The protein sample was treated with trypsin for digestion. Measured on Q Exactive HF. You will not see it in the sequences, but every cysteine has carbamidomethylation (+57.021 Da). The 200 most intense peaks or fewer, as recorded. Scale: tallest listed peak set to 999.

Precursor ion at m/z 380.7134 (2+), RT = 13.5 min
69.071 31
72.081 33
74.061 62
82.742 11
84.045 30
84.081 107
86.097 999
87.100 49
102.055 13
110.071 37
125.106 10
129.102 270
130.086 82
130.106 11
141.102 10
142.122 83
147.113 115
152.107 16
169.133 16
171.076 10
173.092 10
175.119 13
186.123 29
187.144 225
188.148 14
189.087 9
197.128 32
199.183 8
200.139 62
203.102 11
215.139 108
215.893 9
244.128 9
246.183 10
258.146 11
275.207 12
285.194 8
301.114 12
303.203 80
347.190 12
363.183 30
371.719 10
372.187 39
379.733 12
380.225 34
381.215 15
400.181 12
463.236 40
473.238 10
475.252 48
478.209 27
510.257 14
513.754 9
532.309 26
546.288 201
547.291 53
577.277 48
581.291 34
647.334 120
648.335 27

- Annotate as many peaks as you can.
  147.113: y1 +K, 246.183: y2 +V, 303.203: y3 +G, 475.252: y5 +GD, 546.288: y6 +A, 647.334: y7 +T, 215.139: b2 +IT, 129.102: y1-H2O, 130.086: y1-NH3, 197.128: b2-H2O, 187.144: a2, 173.092: int TA, 301.114: int AGDG, 72.081: V immonium, 74.061: T immonium, 84.081: K-NH3 immonium, 86.097: L/I immonium, 87.100: L/I immonium isotope, 130.106: y1-H2O isotope, 188.148: a2 isotope, 547.291: y6 isotope, 648.335: y7 isotope

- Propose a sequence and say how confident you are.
  ITAGDGVK
Estimated probability: 0.99
Runners-up: none found
Likely also present: GKVDGMR/2 at m/z 381.70, with 175.119: y1, 186.123: b2, 285.194: b3, 363.183: y3, 478.209: y4, 577.277: y5